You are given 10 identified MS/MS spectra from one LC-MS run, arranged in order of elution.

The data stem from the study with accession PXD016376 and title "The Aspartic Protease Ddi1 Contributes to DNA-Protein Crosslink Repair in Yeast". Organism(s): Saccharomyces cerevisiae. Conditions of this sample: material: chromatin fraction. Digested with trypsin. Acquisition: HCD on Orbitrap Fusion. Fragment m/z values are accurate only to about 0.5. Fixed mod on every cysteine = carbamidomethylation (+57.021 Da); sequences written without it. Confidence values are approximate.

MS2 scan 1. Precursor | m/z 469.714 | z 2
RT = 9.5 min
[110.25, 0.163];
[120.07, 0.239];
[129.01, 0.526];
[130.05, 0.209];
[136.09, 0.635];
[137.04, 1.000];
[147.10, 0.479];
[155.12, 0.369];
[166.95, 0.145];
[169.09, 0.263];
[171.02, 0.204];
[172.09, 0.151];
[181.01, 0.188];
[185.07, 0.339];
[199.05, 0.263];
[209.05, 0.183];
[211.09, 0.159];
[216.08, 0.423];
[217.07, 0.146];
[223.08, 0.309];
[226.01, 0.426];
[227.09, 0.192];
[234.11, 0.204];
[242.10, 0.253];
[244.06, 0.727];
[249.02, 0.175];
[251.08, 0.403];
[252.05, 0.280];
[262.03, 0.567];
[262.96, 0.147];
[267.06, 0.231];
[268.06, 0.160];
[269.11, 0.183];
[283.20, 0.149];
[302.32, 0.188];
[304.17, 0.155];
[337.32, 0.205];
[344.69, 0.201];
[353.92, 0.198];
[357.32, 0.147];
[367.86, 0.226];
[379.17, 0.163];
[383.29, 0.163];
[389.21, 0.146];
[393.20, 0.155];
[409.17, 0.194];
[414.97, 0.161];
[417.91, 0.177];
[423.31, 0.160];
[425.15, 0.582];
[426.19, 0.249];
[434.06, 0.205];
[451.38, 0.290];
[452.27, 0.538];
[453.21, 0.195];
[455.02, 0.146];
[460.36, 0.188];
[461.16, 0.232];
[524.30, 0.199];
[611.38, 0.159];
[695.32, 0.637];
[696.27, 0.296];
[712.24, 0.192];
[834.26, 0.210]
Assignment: NEGNVYDK
How sure: 0.99
Protein match: Protein NSG1 (NSG1, P38837)
Protein's organism: Saccharomyces cerevisiae
Order not shown by the fragments: N1-E2, G3-N4
Labelled peaks:
m/z 129.01: y1-H2O
m/z 136.09: Imm-Y
m/z 147.10: y1
m/z 216.08: a2
m/z 226.01: b2-H2O
m/z 244.06: b2
m/z 262.03: y2
m/z 425.15: y3
m/z 524.30: y4
m/z 695.32: y6
m/z 696.27: y6 isotope

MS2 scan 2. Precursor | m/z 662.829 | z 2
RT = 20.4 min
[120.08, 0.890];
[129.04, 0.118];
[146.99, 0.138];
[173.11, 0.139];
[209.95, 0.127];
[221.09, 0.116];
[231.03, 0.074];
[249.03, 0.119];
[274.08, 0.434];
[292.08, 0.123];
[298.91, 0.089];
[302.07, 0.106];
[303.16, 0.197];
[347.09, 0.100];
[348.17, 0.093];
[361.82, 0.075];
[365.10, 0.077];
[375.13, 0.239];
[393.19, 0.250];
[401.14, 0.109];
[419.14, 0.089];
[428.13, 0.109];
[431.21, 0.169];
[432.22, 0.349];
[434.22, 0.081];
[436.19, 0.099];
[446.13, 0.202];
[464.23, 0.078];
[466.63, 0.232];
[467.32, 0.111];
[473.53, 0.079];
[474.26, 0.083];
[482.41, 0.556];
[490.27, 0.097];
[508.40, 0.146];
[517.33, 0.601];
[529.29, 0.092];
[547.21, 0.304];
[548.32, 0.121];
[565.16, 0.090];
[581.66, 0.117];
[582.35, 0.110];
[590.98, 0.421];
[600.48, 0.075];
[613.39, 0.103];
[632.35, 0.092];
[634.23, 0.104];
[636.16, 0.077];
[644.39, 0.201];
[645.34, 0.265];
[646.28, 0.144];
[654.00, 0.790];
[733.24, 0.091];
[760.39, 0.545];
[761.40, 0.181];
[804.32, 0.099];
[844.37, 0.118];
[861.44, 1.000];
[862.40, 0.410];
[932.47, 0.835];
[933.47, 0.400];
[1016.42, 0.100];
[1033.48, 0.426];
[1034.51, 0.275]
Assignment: GSFTATVNDERK
How sure: 0.99
Protein match: DNA-directed RNA polymerase I subunit RPA190 (RPA190, P10964)
Protein's organism: Saccharomyces cerevisiae
Order not shown by the fragments: G1-S2, V7-N8
Labelled peaks:
m/z 120.08: Imm-F
m/z 129.04: y1-H2O
m/z 146.99: y1
m/z 274.08: b3-H2O
m/z 292.08: b3
m/z 303.16: y2
m/z 365.10: a4
m/z 375.13: b4-H2O
m/z 393.19: b4
m/z 431.21: y7²⁺
m/z 432.22: y3
m/z 436.19: a5
m/z 446.13: b5-H2O
m/z 464.23: b5
m/z 517.33: y9²⁺
m/z 529.29: y4-H2O
m/z 547.21: y4
m/z 548.32: y4 isotope
m/z 565.16: b6
m/z 590.98: y10²⁺
m/z 654.00: p-H2O²⁺
m/z 760.39: y6
m/z 761.40: y6 isotope
m/z 844.37: y7-NH3
m/z 861.44: y7
m/z 862.40: y7 isotope
m/z 932.47: y8
m/z 933.47: y8 isotope
m/z 1033.48: y9
m/z 1034.51: y9 isotope

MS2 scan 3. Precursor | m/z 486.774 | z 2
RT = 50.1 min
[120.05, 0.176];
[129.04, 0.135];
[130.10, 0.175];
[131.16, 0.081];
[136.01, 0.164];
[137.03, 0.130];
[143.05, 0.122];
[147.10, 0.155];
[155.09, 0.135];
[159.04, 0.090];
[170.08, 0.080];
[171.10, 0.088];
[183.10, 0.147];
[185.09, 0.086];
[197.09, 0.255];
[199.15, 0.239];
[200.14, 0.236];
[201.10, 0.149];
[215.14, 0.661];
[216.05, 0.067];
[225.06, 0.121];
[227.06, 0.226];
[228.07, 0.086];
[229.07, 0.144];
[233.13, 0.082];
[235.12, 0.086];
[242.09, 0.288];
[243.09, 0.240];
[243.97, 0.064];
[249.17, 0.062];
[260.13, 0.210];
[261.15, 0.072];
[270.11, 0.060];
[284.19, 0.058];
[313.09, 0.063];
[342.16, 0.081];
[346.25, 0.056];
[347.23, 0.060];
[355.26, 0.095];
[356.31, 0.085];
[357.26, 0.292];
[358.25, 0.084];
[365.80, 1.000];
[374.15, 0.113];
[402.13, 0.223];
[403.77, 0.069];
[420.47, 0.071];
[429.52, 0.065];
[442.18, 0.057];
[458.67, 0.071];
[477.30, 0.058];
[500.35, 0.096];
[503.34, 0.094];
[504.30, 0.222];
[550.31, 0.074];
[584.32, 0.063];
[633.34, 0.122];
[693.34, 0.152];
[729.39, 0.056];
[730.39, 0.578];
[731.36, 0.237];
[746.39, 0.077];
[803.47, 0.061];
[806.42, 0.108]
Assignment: ELPEFPIK
How sure: 0.95
Protein match: Uncharacterized protein RSN1 (RSN1, Q03516)
Protein's organism: Saccharomyces cerevisiae
Order not shown by the fragments: E1-L2
Labelled peaks:
m/z 120.05: Imm-F
m/z 129.04: y1-H2O
m/z 130.10: y1-NH3
m/z 147.10: y1
m/z 215.14: a2
m/z 225.06: b2-H2O
m/z 243.09: b2
m/z 260.13: y2
m/z 357.26: y3
m/z 358.25: y3 isotope
m/z 365.80: y6²⁺
m/z 504.30: y4
m/z 633.34: y5
m/z 730.39: y6
m/z 731.36: y6 isotope

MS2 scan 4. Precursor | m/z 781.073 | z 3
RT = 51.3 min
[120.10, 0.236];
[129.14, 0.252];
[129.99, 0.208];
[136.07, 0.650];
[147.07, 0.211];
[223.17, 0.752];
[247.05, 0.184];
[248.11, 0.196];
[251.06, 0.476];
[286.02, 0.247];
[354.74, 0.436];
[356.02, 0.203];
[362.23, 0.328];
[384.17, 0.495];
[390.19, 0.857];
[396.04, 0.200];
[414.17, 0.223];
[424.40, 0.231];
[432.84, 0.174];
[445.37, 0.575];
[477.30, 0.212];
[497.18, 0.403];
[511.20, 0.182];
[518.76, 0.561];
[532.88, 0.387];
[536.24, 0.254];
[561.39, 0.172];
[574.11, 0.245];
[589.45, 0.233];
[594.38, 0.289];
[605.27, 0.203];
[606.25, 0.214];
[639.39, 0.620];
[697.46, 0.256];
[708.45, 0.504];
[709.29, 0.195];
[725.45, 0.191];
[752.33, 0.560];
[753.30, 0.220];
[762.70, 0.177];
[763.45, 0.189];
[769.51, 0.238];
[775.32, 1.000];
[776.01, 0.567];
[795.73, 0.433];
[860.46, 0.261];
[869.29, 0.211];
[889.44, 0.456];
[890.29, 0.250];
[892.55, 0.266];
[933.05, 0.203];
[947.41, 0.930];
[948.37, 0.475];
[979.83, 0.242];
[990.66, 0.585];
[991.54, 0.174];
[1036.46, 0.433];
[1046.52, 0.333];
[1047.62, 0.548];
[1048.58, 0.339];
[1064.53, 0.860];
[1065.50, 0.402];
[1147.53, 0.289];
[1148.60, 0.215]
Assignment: RNIPINAIGDLQFHFQDNTK
How sure: 0.99
Order not shown by the fragments: R1-N2, P4-I5, G9-D10
Labelled peaks:
m/z 120.10: Imm-F
m/z 129.14: a1
m/z 136.07: b2²⁺
m/z 147.07: y1
m/z 248.11: y2
m/z 354.74: b6²⁺
m/z 362.23: y3
m/z 384.17: b3
m/z 390.19: b7²⁺
m/z 445.37: y7²⁺
m/z 477.30: y4
m/z 518.76: y8²⁺
m/z 532.88: b10²⁺
m/z 589.45: b11²⁺
m/z 594.38: b5
m/z 605.27: y5
m/z 639.39: y10²⁺
m/z 708.45: b6
m/z 709.29: b6 isotope
m/z 725.45: y12²⁺
m/z 752.33: y6
m/z 753.30: y6 isotope
m/z 775.32: p-H2O³⁺
m/z 795.73: b14²⁺
m/z 869.29: b15²⁺
m/z 889.44: y7
m/z 890.29: y7 isotope
m/z 892.55: b8
m/z 933.05: b16²⁺
m/z 979.83: y17²⁺
m/z 990.66: b17²⁺
m/z 1036.46: y8
m/z 1047.62: b18²⁺
m/z 1064.53: b10
m/z 1065.50: b10 isotope
m/z 1147.53: y9-NH3
m/z 1148.60: y9-NH3 isotope

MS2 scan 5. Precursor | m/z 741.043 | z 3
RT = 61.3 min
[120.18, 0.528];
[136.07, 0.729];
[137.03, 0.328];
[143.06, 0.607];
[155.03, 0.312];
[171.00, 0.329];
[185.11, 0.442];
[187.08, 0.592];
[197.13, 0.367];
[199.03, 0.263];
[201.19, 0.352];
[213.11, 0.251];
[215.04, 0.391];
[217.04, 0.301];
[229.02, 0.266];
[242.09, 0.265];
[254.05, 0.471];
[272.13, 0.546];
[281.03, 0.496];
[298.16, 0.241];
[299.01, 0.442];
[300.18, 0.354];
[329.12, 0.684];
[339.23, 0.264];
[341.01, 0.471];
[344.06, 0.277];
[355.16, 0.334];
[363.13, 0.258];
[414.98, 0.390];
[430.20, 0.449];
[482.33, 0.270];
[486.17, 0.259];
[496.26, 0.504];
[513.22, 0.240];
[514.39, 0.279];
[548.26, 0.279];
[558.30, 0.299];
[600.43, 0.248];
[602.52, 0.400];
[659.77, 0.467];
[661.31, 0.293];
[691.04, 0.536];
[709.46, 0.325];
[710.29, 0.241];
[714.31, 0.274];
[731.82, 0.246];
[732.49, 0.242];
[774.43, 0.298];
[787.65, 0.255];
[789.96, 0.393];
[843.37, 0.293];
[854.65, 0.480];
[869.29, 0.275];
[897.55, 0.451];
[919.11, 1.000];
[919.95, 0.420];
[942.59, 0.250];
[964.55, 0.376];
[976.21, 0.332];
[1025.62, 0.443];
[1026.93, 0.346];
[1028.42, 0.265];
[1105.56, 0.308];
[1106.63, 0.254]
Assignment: GLTLEEVNEMYVEGVKPWK
How sure: 0.99
Protein match: High-affinity glucose transporter HXT2 (HXT2, P23585)
Protein's organism: Saccharomyces cerevisiae
Order not shown by the fragments: G1-L2, V7-M10, G14-V15, P17-K19
Labelled peaks:
m/z 136.07: Imm-Y
m/z 143.06: a2
m/z 171.00: b2
m/z 272.13: b3
m/z 430.20: y3
m/z 514.39: b5
m/z 558.30: y4
m/z 714.31: y6
m/z 789.96: y13²⁺
m/z 843.37: y7
m/z 854.65: y14²⁺
m/z 919.11: y15²⁺
m/z 942.59: y8
m/z 1105.56: y9
m/z 1106.63: y9 isotope

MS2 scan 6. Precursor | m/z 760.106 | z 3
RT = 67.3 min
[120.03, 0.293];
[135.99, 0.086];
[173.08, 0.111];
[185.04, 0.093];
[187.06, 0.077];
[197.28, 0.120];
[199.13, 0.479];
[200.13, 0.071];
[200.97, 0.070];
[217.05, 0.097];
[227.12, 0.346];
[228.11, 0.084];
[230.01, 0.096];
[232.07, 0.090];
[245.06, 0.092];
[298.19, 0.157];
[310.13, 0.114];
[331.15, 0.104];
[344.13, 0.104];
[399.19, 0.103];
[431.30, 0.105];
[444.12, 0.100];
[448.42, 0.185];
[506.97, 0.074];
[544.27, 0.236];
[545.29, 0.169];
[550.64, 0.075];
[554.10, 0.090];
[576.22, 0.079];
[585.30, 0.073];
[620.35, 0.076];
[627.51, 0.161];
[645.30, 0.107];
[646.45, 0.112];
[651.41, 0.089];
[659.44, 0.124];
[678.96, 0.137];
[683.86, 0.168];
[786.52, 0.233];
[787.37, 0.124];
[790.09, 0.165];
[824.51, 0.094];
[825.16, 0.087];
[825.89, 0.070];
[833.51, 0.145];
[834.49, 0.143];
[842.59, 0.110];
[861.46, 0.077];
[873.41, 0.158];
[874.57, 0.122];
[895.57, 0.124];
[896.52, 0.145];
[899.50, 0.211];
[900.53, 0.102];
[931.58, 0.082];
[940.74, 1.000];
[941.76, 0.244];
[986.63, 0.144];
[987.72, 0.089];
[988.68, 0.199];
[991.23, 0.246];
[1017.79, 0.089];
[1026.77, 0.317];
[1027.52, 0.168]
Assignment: ILATPVLDEINIIDLTPGSRK
How sure: 0.90
Protein match: U3 small nucleolar RNA-associated protein 13 (UTP13, Q05946)
Protein's organism: Saccharomyces cerevisiae
Order not shown by the fragments: P5-V6, L7-N11, D14-L15, P17-S19, R20-K21
Labelled peaks:
m/z 199.13: a2
m/z 227.12: b2
m/z 298.19: b3
m/z 399.19: b4
m/z 544.27: y5
m/z 550.64: y10²⁺
m/z 645.30: y6
m/z 842.59: y15²⁺
m/z 873.41: y8
m/z 940.74: y17²⁺
m/z 986.63: y9
m/z 987.72: y9 isotope
m/z 988.68: b19²⁺
m/z 991.23: y18²⁺
m/z 1026.77: y19²⁺

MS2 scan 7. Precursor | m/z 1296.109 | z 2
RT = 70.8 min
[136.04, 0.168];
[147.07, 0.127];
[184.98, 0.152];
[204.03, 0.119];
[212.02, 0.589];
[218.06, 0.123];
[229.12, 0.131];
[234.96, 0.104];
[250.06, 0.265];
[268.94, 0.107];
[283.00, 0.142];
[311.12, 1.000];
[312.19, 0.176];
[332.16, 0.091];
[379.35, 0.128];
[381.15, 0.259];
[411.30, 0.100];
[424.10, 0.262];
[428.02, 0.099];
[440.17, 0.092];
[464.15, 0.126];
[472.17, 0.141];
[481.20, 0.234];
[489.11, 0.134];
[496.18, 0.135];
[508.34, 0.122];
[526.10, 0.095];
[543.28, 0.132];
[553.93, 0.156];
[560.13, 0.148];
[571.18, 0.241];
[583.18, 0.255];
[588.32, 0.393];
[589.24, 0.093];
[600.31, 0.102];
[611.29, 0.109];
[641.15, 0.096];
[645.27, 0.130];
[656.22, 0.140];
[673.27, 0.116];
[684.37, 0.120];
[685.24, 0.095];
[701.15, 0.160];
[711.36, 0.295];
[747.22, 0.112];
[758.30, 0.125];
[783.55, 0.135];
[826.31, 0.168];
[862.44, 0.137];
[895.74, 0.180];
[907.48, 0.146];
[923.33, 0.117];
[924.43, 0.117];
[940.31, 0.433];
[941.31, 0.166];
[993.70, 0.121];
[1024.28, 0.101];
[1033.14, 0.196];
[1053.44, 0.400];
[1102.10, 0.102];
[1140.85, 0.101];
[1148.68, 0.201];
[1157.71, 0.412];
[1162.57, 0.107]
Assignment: NYPNVLGFFSGNEVINDQSDYAK
How sure: 0.99
Protein match: Probable 1,3-beta-glucanosyltransferase GAS3 (GAS3, Q03655)
Protein's organism: Saccharomyces cerevisiae
Order not shown by the fragments: N1-Y2, P3-N4, L6-G7, F8-V14
Labelled peaks:
m/z 136.04: Imm-Y
m/z 147.07: y1
m/z 218.06: y2
m/z 250.06: a2
m/z 381.15: y3
m/z 472.17: b4-NH3
m/z 489.11: b4
m/z 496.18: y4
m/z 571.18: b5-NH3
m/z 583.18: y5
m/z 588.32: b5
m/z 589.24: b5 isotope
m/z 673.27: a6
m/z 684.37: b6-NH3
m/z 711.36: y6
m/z 758.30: b7
m/z 826.31: y7
m/z 923.33: y8-NH3
m/z 940.31: y8
m/z 941.31: y8 isotope
m/z 1053.44: y9
m/z 1157.71: y21²⁺

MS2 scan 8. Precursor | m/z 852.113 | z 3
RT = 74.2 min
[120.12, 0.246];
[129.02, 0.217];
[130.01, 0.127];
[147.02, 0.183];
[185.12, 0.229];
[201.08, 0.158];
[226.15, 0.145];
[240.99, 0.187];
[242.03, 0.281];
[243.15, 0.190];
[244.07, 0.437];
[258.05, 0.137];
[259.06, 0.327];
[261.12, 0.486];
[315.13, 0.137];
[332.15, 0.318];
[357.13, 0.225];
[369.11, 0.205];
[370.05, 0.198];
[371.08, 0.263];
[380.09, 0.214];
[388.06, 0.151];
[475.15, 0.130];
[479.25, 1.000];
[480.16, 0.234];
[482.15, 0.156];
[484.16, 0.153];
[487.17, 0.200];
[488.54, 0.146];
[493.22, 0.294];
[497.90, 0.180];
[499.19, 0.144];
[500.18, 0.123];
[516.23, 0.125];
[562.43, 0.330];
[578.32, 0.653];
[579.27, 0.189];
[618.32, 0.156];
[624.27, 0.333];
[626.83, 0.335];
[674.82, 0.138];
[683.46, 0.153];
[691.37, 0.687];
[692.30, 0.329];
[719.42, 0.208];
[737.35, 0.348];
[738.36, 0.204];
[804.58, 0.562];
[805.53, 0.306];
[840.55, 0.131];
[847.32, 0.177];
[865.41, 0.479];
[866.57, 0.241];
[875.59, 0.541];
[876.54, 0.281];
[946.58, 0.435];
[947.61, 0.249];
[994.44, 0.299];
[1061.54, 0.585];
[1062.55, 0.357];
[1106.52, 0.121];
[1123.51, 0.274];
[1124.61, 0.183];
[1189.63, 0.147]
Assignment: ELHLMLQEEELQDAALLVFANK
How sure: 0.99
Protein match: ADP-ribosylation factor-like protein 1 (ARL1, P38116)
Protein's organism: Saccharomyces cerevisiae
Order not shown by the fragments: E1-H3
Labelled peaks:
m/z 120.12: Imm-F
m/z 129.02: y1-H2O
m/z 147.02: y1
m/z 244.07: y2-NH3
m/z 261.12: y2
m/z 315.13: y3-NH3
m/z 332.15: y3
m/z 369.11: b6²⁺
m/z 380.09: b3
m/z 475.15: b4-H2O
m/z 479.25: y4
m/z 480.16: y4 isotope
m/z 493.22: b4
m/z 497.90: b8²⁺
m/z 562.43: b9²⁺
m/z 578.32: y5
m/z 579.27: y5 isotope
m/z 624.27: b5
m/z 626.83: b10²⁺
m/z 674.82: b11-NH3²⁺ or b11-H2O²⁺
m/z 683.46: b11²⁺
m/z 691.37: y6
m/z 692.30: y6 isotope
m/z 719.42: b6-H2O
m/z 737.35: b6
m/z 738.36: b6 isotope
m/z 804.58: y7
m/z 805.53: y7 isotope
m/z 840.55: b14²⁺
m/z 847.32: b7-H2O
m/z 865.41: b7
m/z 866.57: b7 isotope
m/z 875.59: y8
m/z 876.54: y8 isotope
m/z 946.58: y9
m/z 947.61: y9 isotope
m/z 994.44: b8
m/z 1061.54: y10
m/z 1062.55: y10 isotope
m/z 1106.52: b9-NH3
m/z 1123.51: b9
m/z 1124.61: b9 isotope
m/z 1189.63: y11

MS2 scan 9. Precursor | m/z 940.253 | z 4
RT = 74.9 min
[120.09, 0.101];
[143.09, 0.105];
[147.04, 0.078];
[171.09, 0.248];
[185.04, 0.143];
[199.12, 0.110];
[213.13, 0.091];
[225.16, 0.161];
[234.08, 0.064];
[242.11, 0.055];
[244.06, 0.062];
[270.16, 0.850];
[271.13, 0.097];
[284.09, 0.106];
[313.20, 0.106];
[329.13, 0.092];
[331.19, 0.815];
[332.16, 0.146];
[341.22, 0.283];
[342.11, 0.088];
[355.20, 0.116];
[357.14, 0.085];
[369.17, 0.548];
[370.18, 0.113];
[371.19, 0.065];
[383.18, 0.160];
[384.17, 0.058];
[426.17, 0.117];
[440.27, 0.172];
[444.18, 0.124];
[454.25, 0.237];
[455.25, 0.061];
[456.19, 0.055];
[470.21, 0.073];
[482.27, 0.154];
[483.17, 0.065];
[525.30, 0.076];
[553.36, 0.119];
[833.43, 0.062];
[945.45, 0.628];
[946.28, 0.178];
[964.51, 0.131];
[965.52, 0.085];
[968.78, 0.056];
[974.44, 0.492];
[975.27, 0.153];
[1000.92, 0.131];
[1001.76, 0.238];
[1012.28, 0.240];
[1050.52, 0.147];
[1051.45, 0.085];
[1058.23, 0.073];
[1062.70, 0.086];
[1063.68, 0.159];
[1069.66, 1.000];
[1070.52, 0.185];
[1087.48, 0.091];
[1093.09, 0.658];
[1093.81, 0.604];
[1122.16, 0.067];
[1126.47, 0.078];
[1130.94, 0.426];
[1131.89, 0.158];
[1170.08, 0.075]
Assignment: GLVVIAGDISPADVISHIPVLCEDHSVPYIFIPSK
How sure: 0.99
Protein match: H/ACA ribonucleoprotein complex subunit NHP2 (NHP2, P32495)
Protein's organism: Saccharomyces cerevisiae
Order not shown by the fragments: G1-L2, G7-I9, P11-S16, H17-I18, P19-S26, P28-F31
Labelled peaks:
m/z 120.09: Imm-F
m/z 143.09: a2
m/z 147.04: y1
m/z 171.09: b2
m/z 234.08: y2
m/z 242.11: a3
m/z 270.16: b3
m/z 313.20: y3-H2O
m/z 331.19: y3
m/z 341.22: a4
m/z 369.17: b4
m/z 370.18: b4 isotope
m/z 426.17: y4-H2O
m/z 444.18: y4
m/z 482.27: b5
m/z 483.17: b5 isotope
m/z 525.30: a6
m/z 553.36: b6
m/z 945.45: y25³⁺
m/z 964.51: y8
m/z 965.52: y8 isotope
m/z 974.44: y26³⁺
m/z 1000.92: y17²⁺
m/z 1063.68: y9
m/z 1069.66: y29³⁺
m/z 1093.09: y30³⁺
m/z 1126.47: y19²⁺
m/z 1130.94: y31³⁺

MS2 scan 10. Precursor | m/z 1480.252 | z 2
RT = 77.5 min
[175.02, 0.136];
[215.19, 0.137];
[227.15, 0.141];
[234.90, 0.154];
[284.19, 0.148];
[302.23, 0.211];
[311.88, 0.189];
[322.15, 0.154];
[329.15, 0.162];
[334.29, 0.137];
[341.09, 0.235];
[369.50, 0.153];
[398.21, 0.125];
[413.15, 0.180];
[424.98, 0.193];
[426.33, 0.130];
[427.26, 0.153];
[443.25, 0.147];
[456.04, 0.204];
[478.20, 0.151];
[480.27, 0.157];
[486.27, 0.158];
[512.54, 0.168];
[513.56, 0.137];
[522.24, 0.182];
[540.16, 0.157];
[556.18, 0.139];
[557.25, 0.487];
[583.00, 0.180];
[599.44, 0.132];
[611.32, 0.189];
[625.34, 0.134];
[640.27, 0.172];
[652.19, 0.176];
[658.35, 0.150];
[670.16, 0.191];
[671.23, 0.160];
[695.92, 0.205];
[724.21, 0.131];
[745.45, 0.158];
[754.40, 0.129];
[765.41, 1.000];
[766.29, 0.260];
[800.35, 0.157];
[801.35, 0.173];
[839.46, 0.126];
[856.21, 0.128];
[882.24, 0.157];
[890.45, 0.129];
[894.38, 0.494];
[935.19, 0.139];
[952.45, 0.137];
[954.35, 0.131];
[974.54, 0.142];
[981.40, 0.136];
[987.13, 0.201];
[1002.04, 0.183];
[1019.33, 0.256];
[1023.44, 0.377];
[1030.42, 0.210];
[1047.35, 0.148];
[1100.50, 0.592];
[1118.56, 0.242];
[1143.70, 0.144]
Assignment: DLTNLLFETALLTSGFSLEEPTSFASR
How sure: 0.90
Protein match: ATP-dependent molecular chaperone HSC82 (HSC82, P15108)
Protein's organism: Saccharomyces cerevisiae
Order not shown by the fragments: D1-L5, L6-A10, L11-L18, P21-S23, F24-S26
Labelled peaks:
m/z 175.02: y1
m/z 302.23: a3
m/z 480.27: y4
m/z 540.16: b5-NH3
m/z 557.25: b5
m/z 765.41: y7
m/z 766.29: y7 isotope
m/z 800.35: b7-NH3
m/z 894.38: y8
m/z 1023.44: y9
m/z 1030.42: b9-NH3
m/z 1100.50: b10-H2O
m/z 1118.56: b10